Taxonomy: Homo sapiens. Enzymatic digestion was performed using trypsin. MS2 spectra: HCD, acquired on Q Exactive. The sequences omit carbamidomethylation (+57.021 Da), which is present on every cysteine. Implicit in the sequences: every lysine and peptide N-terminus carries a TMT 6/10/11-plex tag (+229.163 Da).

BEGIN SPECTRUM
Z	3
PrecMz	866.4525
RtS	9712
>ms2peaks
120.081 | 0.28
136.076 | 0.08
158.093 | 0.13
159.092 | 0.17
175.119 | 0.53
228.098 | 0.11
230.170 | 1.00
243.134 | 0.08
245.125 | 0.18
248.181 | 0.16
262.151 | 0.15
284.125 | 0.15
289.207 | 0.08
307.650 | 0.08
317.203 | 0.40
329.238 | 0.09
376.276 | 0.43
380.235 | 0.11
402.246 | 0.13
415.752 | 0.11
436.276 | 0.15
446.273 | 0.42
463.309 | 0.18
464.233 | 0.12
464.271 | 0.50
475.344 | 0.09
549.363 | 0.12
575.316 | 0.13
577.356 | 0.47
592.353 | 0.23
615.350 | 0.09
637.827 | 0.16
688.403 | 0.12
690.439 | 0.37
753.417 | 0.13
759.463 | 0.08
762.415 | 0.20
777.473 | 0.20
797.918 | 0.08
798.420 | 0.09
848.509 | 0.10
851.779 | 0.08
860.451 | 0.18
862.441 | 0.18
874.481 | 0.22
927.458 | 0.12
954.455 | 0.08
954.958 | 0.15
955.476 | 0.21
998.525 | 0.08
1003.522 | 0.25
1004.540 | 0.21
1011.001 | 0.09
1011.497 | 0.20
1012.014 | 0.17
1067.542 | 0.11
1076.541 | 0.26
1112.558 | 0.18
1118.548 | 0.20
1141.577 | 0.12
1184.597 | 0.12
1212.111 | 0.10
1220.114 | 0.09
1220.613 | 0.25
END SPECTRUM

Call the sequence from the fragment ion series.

Neutral mass 2596.336 Da (precursor m/z 866.4525, 3+).

Take water plus a proton (19.018) as the start and read the y series from the C-terminus:
y1 175.119: +156.101 = R
y2 262.151: +87.032 = S
y4 446.273: +184.122 = a gap consistent with A + L/I
y5 575.316: +129.043 = E
y6 688.403: +113.087 = L/I
y7 874.481: +186.078 = W
y8 1003.522: +129.041 = E
y9 1118.548: +115.026 = D
Interval from the last y ion to the full peptide (MH+): 1478.79 = an unresolved gap

The b ladder begins at 1.007 (a proton) and is read from the N-terminus:
b1 317.203: +316.196 = S with the terminal +229.16
b2 464.271: +147.068 = F
b3 577.356: +113.085 = L/I
b4 690.439: +113.083 = L/I
b5 777.473: +87.034 = S
b6 848.509: +71.036 = A

Joining the ladders at b 848.509 and y 1118.548: 631.29 = an unresolved gap

That gives SFLLSA<631.29>DEWLE<184.122>SR; these steps do not settle the rest. L stands for leucine or isoleucine, which have the same mass.

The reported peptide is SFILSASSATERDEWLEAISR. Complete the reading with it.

631.29 = SSATER (calculated 631.293)
184.122 = AI (calculated 184.121)
Calculated mass 2596.334 Da; observed 2596.336 Da.

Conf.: high
Identified fragments: 230.170 tag ion, 175.119 y1, 464.271 b2, 577.356 b3, 446.273 y4, 317.203 b1, 690.439 b4, 120.081 Imm-F, 1076.541 b17++, 1003.522 y8, 874.481 y7, 955.476 b15++, 1011.497 y18++ 13C, 1118.548 y9, 777.473 b5, 860.451 parent-H2O+++, 862.441 b14++, 245.125 y2-NH3, 159.092 Imm-W, 1012.014 b16++, 637.827 y10++, 436.276 a2, 954.958 y17++ 13C, 262.151 y2, 575.316 y5, 158.093 y1-NH3, 688.403 y6, 549.363 a3, 1067.542 y19++, 1212.111 b20++, 848.509 b6, 798.420 b13++ 13C, 1011.001 y18++, 954.455 y17++, 289.207 a1, 759.463 b5-H2O, 243.134 LE internal, 797.918 b13++